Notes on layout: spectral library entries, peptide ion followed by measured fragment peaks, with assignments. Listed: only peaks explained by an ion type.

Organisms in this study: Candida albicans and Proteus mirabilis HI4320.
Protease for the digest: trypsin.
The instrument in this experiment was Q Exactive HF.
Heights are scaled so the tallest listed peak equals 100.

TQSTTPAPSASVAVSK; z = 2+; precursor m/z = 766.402
230.113 (100) "b2"
1013.560 (72) "y11"
845.472 (49) "y9"
404.250 (27) "y4"
317.146 (25) "b3"
1181.567 (21) "b13-18"
513.264 (19) "int PSASVA"
299.136 (19) "b3-18"
234.145 (17) "y2"
400.178 (15) "b4-18"
129.102 (14) "y1-18"
343.158 (14) "int PSAS"
256.129 (13) "int APS"
590.342 (12) "y6"
202.117 (11) "a2"
238.117 (11) "int APS-18"
130.085 (10) "y1-17"
147.111 (10) "y1"
300.153 (10) "int TTP"
511.246 (10) "int PAPSAS"
212.102 (10) "b2-18"
1302.664 (10) "y14"
501.225 (9) "b5-18"
1114.593 (9) "y12"
503.315 (9) "y5"
240.132 (8) "int ASV-18"
916.494 (8) "y10"
213.086 (8) "b2-17"
333.211 (8) "y3"
258.143 (8) "int ASV"
442.226 (8) "int PSASV"
353.179 (7) "int PAPS"
748.414 (7) "y8"
661.385 (6) "y7"
P(correct): 99%

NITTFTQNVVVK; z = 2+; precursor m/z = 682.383
200.139 (100) "a2"
147.113 (26) "y1"
129.102 (25) "y1-18"
228.134 (22) "b2"
130.086 (19) "y1-17"
120.081 (16) "immonium F"
246.181 (9) "y2"
311.171 (9) "b3-18"
443.226 (7) "int TQNV"
1136.621 (7) "y10"
329.181 (7) "b3"
934.526 (6) "y8"
345.251 (5) "y3"
211.108 (5) "b2-17"
444.316 (4) "y4"
686.418 (4) "y6"
558.364 (4) "y5"
491.228 (4) "int FTQN"
344.159 (4) "int TQN"
342.179 (3) "int QNV"
P(correct): 99%